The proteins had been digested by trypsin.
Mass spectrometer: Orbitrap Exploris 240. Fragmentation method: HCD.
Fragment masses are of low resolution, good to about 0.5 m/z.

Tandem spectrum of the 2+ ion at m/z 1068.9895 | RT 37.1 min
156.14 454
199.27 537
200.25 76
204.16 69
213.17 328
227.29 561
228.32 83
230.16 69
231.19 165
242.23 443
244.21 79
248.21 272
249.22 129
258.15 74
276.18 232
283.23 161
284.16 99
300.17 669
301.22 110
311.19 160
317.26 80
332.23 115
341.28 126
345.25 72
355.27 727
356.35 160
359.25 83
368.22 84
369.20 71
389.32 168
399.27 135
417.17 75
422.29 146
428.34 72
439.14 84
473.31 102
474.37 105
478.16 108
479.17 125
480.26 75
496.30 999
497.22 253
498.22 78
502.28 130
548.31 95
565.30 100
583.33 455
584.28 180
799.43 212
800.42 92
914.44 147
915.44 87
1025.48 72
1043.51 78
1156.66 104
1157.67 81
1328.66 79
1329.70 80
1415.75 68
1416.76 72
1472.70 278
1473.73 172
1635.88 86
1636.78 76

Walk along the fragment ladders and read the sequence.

The neutral mass is 2135.964 Da for the 2+ precursor at m/z 1068.9895.

y ladder from the C-terminus, baseline water + proton = 19.018:
y1 156.14: +137.12 = H
y2 213.17: +57.03 = G
y3 300.17: +87.00 = S
y4 399.27: +99.10 = V
y5 496.30: +97.03 = P
y6 583.33: +87.03 = S
y8 799.43: +216.10 = a gap (could be C + L/I, or D + T, or E + S, in either order)
y9 914.44: +115.01 = D
y10 1043.51: +129.07 = E
y11 1156.66: +113.15 = L/I
y13 1328.66: +172.00 = a gap (could be A + T, or D + G, in either order)
y14 1415.75: +87.09 = S
y15 1472.70: +56.95 = G
y16 1635.88: +163.18 = Y
From the end of the y ladder to the whole peptide (MH+): 501.09 = a gap that this step does not resolve

From the N-terminus, the b series, with one proton (1.007) as its origin:
b2 227.29: +226.28 = a gap (could be E + P, or L/I + L/I, in either order)
b3 355.27: +127.98 = K/Q
b4 502.28: +147.01 = F

These steps get as far as <226.28>(K/Q)FYGS<172.00>LED<216.10>SPVSGH, leaving the gaps open. L is written for L/I.

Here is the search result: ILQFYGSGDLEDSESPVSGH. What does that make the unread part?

Gap 226.28 -> IL (226.168)
Gap 172.00 -> GD (172.048)
Gap 216.10 -> SE (216.075)
The whole peptide comes to 2135.965 Da, against 2135.964 measured.

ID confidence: 99%
Fragment assignments:
y1	156.14
y2	213.17
y3	300.17
y4	399.27
y5	496.30
y6	583.33
y8	799.43
y9	914.44
y10	1043.51
y11	1156.66
y13	1328.66
y14	1415.75
y15	1472.70
y16	1635.88
b2	227.29
b3	355.27
b4	502.28
y6-H2O	565.30
y10-H2O	1025.48
a2	199.27
a4	474.37
b3 13C	356.35
y5 13C	497.22
y6 13C	584.28
y8 13C	800.42
y9 13C	915.44
y11 13C	1157.67
y13 13C	1329.70
y14 13C	1416.76
y15 13C	1473.73
y16 13C	1636.78